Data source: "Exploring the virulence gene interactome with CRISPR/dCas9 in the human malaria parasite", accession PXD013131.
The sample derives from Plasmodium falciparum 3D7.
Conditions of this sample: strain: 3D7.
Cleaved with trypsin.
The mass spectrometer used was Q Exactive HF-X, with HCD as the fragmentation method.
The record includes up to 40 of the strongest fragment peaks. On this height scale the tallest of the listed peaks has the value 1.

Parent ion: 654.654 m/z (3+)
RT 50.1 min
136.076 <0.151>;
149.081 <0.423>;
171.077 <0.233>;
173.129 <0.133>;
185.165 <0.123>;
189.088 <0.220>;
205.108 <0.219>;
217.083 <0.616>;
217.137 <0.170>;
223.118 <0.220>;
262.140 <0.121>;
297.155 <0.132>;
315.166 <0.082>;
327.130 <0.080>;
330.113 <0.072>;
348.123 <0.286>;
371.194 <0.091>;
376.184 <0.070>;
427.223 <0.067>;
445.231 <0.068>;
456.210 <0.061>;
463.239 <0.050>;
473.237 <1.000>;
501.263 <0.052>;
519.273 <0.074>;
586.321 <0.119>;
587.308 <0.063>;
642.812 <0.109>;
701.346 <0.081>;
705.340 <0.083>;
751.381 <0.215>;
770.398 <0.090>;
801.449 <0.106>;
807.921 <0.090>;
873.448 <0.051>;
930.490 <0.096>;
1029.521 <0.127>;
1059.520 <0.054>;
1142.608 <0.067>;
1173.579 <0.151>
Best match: TDMLSLQNEESKIPNDK
Confidence: uncertain
Close rivals: TDMLSIQNEESKIPNDK (uncertain)
Assignments (best match):
a2: 189.09
b2: 217.08
y2: 262.14
internal-PND: 327.13
b3-H2O: 330.11
b3: 348.12
y3: 376.18
y4-NH3: 456.21
y4: 473.24
y5: 586.32
y11-NH3++: 642.81
y13++: 751.38
y7: 801.45
y14++: 807.92
y15++: 873.45
y8: 930.49
y10: 1173.58